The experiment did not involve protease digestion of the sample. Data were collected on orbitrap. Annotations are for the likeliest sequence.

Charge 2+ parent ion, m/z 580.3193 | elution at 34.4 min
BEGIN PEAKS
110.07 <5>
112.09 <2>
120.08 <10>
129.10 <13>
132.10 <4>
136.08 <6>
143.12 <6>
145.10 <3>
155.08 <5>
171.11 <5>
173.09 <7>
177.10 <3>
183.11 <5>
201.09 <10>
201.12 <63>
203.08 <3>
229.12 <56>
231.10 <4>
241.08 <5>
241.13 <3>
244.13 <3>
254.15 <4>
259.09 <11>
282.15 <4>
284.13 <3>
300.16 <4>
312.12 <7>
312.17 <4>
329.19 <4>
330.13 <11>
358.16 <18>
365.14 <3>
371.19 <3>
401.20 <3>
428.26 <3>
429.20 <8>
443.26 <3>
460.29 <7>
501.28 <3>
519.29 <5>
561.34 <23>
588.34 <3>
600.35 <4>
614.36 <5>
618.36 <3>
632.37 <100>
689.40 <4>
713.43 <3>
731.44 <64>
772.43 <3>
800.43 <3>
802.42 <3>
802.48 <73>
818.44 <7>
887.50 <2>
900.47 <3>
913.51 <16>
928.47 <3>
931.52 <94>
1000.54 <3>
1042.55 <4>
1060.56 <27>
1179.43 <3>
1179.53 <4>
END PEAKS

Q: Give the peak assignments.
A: imm. R-NH3 at 112.09, y1 at 132.10, int(AV-CO) at 143.12, int(AT-CO) at 145.10, int(AT-H2O) at 155.08, int(AV) at 171.11, int(AT) at 173.09, int(EA) at 201.09, a2 at 201.12, b2 at 229.12, int(EE-CO) at 231.10, int(EE-H2O) at 241.08, int(EE) at 259.09, int(EAV-H2O) at 282.15, int(EAV) at 300.16, int(EEA-H2O) at 312.12, int(ATR) at 329.19, int(EEA) at 330.13, b3 at 358.16, int(EAVA) at 371.19, a4 at 401.20, int(VATR) at 428.26, b4 at 429.20, y4-NH3 at 443.26, y4 at 460.29, y5 at 561.34, y6-H2O at 614.36, y6 at 632.37, y7-H2O at 713.43, y7 at 731.44, y8 at 802.48, y9-H2O at 913.51, y9 at 931.52, y10-H2O at 1042.55, y10 at 1060.56

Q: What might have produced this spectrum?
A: VEEAVATRTAL
Posterior probability: 99%

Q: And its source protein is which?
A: Apoptotic chromatin condensation inducer in the nucleus (ACIN1, Q9UKV3), residues 1059 to 1069.

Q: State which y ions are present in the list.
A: y1, y4, y5, y6, y7, y8, y9 and y10.

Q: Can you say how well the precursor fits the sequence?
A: The mass error is -0.3 ppm, as the calculated m/z is 580.3195.

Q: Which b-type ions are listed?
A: b2, b3 and b4.